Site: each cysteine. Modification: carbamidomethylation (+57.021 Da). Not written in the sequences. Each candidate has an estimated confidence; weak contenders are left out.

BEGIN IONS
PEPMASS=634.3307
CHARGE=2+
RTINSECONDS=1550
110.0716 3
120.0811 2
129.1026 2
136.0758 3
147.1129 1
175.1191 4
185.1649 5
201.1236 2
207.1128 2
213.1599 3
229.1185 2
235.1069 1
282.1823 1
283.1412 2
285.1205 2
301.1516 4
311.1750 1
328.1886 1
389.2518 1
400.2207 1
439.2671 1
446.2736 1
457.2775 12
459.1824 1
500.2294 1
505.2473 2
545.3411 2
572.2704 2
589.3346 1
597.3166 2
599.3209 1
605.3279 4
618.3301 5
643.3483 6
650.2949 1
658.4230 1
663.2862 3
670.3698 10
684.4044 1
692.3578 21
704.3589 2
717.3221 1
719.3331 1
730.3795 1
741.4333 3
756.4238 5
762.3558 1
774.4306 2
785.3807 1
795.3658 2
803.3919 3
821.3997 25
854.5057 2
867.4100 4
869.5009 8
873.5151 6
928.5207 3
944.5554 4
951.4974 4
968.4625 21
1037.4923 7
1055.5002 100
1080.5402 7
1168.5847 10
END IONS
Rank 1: VLSFESSETLR (near certain)
Chemical formula: C55H90N14O20
Error: +1.0 ppm
Intensity explained: 61%
Protein match: AMP-dependent synthetase/ligase domain-containing protein (PPAR00522_LOCUS22549, A0A7S0VR33)
Protein positions: 212-222
Assignments:
175.1191,y1
389.2518,y3
605.3279,y5
692.3578,y6
821.3997,y7
968.4625,y8
1055.5002,y9
1168.5847,y10
213.1599,b2
803.3919,y7-H2O
1037.4923,y9-H2O
282.1823,b3-H2O
185.1649,a2
201.1236,int(LS)
207.1128,int(SF-CO)
235.1069,int(SF)
120.0811,imm. F
Likely also present: GTYANTLVTGIR, 2+, precursor 633.35. Ions: y4 446.2736, y5 545.3411, y6 658.4230, y8 873.5151, y9 944.5554

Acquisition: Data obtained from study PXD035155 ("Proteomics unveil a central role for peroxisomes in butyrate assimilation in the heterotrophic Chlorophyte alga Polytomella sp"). The material is from Polytomella sp. SAG 198.80. The sample: strain: SAG 198.80; material: cells; medium: HBP medium with butyrate (1 gC/L); time: exponential growth phase. Protease for the digest: trypsin. Acquisition instrument: Q Exactive HF.